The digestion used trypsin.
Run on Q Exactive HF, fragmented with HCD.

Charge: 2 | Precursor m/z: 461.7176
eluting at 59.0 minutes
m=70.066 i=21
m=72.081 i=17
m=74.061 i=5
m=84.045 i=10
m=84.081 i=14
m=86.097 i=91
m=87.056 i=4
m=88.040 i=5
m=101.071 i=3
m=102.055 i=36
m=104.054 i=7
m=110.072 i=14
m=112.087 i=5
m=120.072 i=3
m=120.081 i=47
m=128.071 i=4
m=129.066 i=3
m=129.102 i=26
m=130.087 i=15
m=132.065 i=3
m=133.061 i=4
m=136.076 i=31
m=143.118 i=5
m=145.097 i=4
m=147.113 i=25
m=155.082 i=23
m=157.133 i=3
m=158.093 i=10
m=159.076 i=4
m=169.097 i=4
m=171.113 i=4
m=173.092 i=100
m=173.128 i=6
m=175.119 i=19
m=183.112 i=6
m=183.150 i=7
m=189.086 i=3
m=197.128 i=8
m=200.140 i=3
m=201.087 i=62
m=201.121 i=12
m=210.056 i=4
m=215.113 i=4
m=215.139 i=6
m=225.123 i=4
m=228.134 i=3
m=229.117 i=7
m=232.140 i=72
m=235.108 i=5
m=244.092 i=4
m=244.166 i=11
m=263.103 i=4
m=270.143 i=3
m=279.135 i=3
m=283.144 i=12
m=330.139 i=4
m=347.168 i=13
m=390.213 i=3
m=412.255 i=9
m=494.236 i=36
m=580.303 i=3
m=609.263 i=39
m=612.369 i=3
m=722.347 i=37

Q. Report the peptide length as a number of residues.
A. Residues: 8.

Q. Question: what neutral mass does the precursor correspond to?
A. It comes to 921.421 Da, via (m/z − 1.00728) × 2.

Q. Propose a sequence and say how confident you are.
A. AELDFDGR
Conf.: high, 99%

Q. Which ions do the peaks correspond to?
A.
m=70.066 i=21 [n/a]
m=72.081 i=17 [n/a]
m=74.061 i=5 [n/a]
m=84.045 i=10 [Imm-E-H2O]
m=84.081 i=14 [n/a]
m=86.097 i=91 [Imm-L/I]
m=87.056 i=4 [n/a]
m=88.040 i=5 [Imm-D]
m=101.071 i=3 [n/a]
m=102.055 i=36 [Imm-E]
m=104.054 i=7 [n/a]
m=110.072 i=14 [n/a]
m=112.087 i=5 [Imm-R-NH3]
m=120.072 i=3 [n/a]
m=120.081 i=47 [Imm-F]
m=128.071 i=4 [n/a]
m=129.066 i=3 [n/a]
m=129.102 i=26 [n/a]
m=130.087 i=15 [n/a]
m=132.065 i=3 [n/a]
m=133.061 i=4 [n/a]
m=136.076 i=31 [n/a]
m=143.118 i=5 [n/a]
m=145.097 i=4 [n/a]
m=147.113 i=25 [n/a]
m=155.082 i=23 [n/a]
m=157.133 i=3 [n/a]
m=158.093 i=10 [y1-NH3]
m=159.076 i=4 [n/a]
m=169.097 i=4 [n/a]
m=171.113 i=4 [n/a]
m=173.092 i=100 [a2]
m=173.128 i=6 [n/a]
m=175.119 i=19 [y1]
m=183.112 i=6 [n/a]
m=183.150 i=7 [n/a]
m=189.086 i=3 [n/a]
m=197.128 i=8 [n/a]
m=200.140 i=3 [n/a]
m=201.087 i=62 [b2]
m=201.121 i=12 [n/a]
m=210.056 i=4 [n/a]
m=215.113 i=4 [y2-NH3]
m=215.139 i=6 [n/a]
m=225.123 i=4 [n/a]
m=228.134 i=3 [n/a]
m=229.117 i=7 [internal-LD]
m=232.140 i=72 [y2]
m=235.108 i=5 [internal-DF-CO]
m=244.092 i=4 [n/a]
m=244.166 i=11 [n/a]
m=263.103 i=4 [internal-DF]
m=270.143 i=3 [n/a]
m=279.135 i=3 [n/a]
m=283.144 i=12 [n/a]
m=330.139 i=4 [y3-NH3]
m=347.168 i=13 [y3]
m=390.213 i=3 [n/a]
m=412.255 i=9 [n/a]
m=494.236 i=36 [y4]
m=580.303 i=3 [n/a]
m=609.263 i=39 [y5]
m=612.369 i=3 [n/a]
m=722.347 i=37 [y6]

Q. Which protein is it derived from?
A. Proton-coupled zinc antiporter SLC30A9, mitochondrial (slc-30a9, Q3V5J4, Caenorhabditis elegans), residues 418 to 425.

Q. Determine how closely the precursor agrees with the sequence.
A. Calculated m/z 461.7169 implies an error of +1.6 ppm.

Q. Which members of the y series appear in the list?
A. y1, y2, y3, y4, y5 and y6.

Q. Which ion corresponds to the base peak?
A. The peak at m/z 173.092 is assigned to a2, which represents the first 2 residues (AE), charge 1+, minus CO.